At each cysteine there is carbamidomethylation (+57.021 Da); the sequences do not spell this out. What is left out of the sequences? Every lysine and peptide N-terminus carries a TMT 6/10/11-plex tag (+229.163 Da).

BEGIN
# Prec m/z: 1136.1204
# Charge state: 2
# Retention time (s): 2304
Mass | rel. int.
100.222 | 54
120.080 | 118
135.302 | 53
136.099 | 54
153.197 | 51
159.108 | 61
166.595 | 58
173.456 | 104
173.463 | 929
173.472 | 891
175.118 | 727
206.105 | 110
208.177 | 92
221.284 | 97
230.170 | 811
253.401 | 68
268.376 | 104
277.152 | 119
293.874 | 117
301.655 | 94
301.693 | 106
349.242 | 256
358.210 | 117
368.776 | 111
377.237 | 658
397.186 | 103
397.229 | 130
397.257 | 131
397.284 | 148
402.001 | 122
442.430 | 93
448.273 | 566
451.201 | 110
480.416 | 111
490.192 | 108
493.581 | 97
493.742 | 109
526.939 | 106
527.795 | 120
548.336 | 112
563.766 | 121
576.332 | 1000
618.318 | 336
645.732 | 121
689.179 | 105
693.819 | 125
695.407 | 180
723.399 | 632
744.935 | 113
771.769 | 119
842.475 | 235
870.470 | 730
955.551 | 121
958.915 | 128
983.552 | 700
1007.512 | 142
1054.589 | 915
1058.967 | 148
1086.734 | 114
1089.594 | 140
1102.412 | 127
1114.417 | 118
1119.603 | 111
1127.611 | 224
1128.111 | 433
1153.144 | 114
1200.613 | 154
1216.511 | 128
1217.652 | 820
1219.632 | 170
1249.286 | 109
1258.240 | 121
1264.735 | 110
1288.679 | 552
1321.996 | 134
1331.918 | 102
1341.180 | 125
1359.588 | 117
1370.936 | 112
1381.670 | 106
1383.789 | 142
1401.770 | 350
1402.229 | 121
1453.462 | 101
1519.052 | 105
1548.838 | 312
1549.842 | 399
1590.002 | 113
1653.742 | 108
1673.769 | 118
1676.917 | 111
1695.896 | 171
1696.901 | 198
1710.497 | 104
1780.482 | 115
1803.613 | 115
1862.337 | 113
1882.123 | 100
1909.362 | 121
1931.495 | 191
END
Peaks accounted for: y1 +R (175.118) | y5 (618.318) | y8 +FLE (1007.512) | y10 +PL (1217.652) | y11 +A (1288.679) | y12 +I (1401.770) | y13 +F (1548.838) | y14 +F (1695.896) | b1 +F (377.237) | b2 +A (448.273) | b3 +Q (576.332) | b4 +F (723.399) | b5 +F (870.470) | b6 +I (983.552) | b7 +A (1054.589) | b9 +PL (1264.735) | y10-NH3 (1200.613) | a1 (349.242) | a3 (548.336) | a4 (695.407) | a5 (842.475) | a6 (955.551) | p-NH3++ (1127.611) | int. PLF (358.210) | immonium F (120.080) | whole tag (230.170) | p-NH3++ M+1 (1128.111) | y13 M+1 (1549.842) | y14 M+1 (1696.901)
Leading candidate: FAQFFIAPLFLENTLDR, 0.99
Modifications: only the fixed ones; Molecular formula: C107[13C]4H164N23[15N]O27; From protein: Ubiquitin carboxyl-terminal hydrolase-like protein (CTHT_0026420, G0S6J3); Precursor neutral mass: 2270.226 Da; Order not fixed by the main ion series: P8-L9, F10-E12, N13-D16

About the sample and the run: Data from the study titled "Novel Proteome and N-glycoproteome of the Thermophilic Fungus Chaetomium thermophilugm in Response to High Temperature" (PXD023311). The sample was sourced from Thermochaetoides thermophila. Sample details: strain: CGMCC 3.17990; material: mycelium; medium: CCM medium; time: 3 days growth; temperature: 30, 50 and 55 °C mixed in one TMT set; fraction: 10. Enzymatic digestion was performed using trypsin. Acquired on Q Exactive Plus with HCD.